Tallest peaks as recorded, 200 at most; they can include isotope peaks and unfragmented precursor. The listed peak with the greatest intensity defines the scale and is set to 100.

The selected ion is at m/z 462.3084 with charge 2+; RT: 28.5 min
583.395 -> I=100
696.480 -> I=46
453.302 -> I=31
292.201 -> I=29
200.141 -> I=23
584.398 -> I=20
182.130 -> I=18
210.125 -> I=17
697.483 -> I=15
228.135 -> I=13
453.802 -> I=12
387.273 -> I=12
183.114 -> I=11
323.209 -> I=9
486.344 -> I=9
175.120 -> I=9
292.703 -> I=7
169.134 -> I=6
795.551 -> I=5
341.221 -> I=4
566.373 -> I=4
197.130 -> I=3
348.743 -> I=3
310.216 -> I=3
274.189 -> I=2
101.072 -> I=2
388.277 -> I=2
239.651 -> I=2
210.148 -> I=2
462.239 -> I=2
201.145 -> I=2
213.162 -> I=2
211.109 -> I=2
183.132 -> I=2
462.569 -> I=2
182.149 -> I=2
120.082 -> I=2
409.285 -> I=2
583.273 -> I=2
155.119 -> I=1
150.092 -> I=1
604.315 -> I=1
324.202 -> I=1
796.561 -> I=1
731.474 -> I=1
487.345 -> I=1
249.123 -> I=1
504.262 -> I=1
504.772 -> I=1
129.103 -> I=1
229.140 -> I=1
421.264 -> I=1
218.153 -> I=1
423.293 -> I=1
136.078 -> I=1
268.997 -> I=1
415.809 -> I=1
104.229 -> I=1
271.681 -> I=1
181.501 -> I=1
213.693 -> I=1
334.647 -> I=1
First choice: QVLPVLVR 99%
Theoretical neutral mass: 922.5964 Da
Mass error: +6.3 ppm
Explained intensity: 86%
Cleavages seen: 7 of 7
Observed mass: 922.602 Da
Stretches of unproven order: none
Interpreted peaks: 101.072 a1, 169.134 PV-CO internal, 175.120 y1, 197.130 PV internal, 200.141 a2, 201.145 a2 iso1, 210.125 b2-H2O, 211.109 b2-NH3, 213.162 VL internal, 228.135 b2, 229.140 b2 iso1, 274.189 y2, 292.201 y5++, 292.703 y5++ iso1, 310.216 VLP internal, 323.209 b3-H2O, 341.221 b3, 348.743 y6++, 387.273 y3, 388.277 y3 iso1, 409.285 VLPV internal, 453.302 p-H2O++, 453.802 p-H2O++ iso1, 486.344 y4, 487.345 y4 iso1, 566.373 y5-NH3, 583.395 y5, 584.398 y5 iso1, 696.480 y6, 697.483 y6 iso1, 795.551 y7, 796.561 y7 iso1

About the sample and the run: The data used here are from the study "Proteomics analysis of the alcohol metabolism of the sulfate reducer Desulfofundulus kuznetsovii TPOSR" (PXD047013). The sample material stems from Desulfofundulus sp. TPOSR. Cell pellets sonicated in Tris-HCl, reduced (DTT), denatured (urea), alkylated (acrylamide), protein aggregation capture on magnetic beads, trypsin digestion, C8 cleanup; nanoLC C18 50 min gradient, Orbitrap Exploris 480 MS/MS, label-free quantification. Protease used: trypsin. Instrument and fragmentation method: Orbitrap Exploris 480, HCD.